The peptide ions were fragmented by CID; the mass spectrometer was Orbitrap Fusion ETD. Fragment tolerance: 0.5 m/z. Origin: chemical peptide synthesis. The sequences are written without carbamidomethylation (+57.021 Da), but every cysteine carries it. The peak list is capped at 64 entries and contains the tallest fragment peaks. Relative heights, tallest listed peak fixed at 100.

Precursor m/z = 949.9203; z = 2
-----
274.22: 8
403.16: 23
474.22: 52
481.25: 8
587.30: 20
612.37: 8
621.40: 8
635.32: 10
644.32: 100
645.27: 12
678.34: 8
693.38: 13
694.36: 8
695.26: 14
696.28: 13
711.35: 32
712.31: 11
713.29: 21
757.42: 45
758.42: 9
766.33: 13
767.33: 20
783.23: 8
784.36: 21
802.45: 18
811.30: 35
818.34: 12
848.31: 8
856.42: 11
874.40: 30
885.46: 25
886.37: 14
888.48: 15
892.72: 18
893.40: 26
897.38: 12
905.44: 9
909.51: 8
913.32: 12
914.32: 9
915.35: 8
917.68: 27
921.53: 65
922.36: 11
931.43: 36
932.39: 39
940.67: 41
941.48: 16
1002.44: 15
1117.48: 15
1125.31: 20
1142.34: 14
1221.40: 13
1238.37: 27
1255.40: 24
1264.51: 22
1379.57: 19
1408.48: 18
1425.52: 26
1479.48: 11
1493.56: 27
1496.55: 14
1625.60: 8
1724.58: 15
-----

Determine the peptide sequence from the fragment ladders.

Precursor m/z 949.9203 at 2+ works out to 1897.826 Da neutral mass.

y series from the C-terminal end, starting value H2O + H+ (19.018):
y2 274.22: +255.20 = a gap, perhaps R + V
y3 403.16: +128.94 = E
y4 474.22: +71.06 = A
y5 587.30: +113.08 = L/I
y6 644.32: +57.02 = G
y7 757.42: +113.10 = L/I
y8 888.48: +131.06 = M
y9 1002.44: +113.96 = N
y10 1117.48: +115.04 = D
y11 1264.51: +147.03 = maybe F, or M(+15.99)
y12 1379.57: +115.06 = D
y13 1493.56: +113.99 = N
The whole peptide (MH+) lies 405.27 above the last y ion, matching an unresolved gap

b series from the N-terminal end, starting value H+ (1.007):
b ion 635.32: +634.31 = an unresolved gap
b ion 897.38: +262.06 = a gap, perhaps D + F, or D + M(+15.99), or M + M, or V + Y
b ion 1142.34: +244.96 = a gap, perhaps M + N
b ion 1255.40: +113.06 = L/I
b ion 1425.52: +170.12 = a gap, perhaps A + V, or G + L/I
b ion 1496.55: +71.03 = A
b ion 1625.60: +129.05 = E
b ion 1724.58: +98.98 = V
Remainder from the last b ion to MH+ minus water: 156.24 = R

That gives (405.27 Da)ND(147.03 Da)DNMLGLAEVR; these steps do not settle the rest. L = Leu or Ile.

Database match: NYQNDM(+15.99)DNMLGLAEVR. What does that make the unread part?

405.27 = NYQ (calculated 405.165)
147.03 = M(+15.99) (calculated 147.035)
Whole peptide: calculated 1897.830 Da, measured 1897.826.

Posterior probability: 0.99
Assigned peaks:
ion	m/z
y2	274.22
y3	403.16
y4	474.22
y5	587.30
b5	635.32
y6	644.32
y6 13C	645.27
y7	757.42
y7 13C	758.42
y14-H2O 2+	802.45
y14 2+	811.30
y8	888.48
b7	897.38
precursor-H2O 2+	940.67
y9	1002.44
y10	1117.48
b9-NH3	1125.31
b9	1142.34
b10-NH3	1238.37
b10	1255.40
y11	1264.51
y12	1379.57
b12-NH3	1408.48
b12	1425.52
b13-NH3	1479.48
y13	1493.56
b13	1496.55
b14	1625.60
b15	1724.58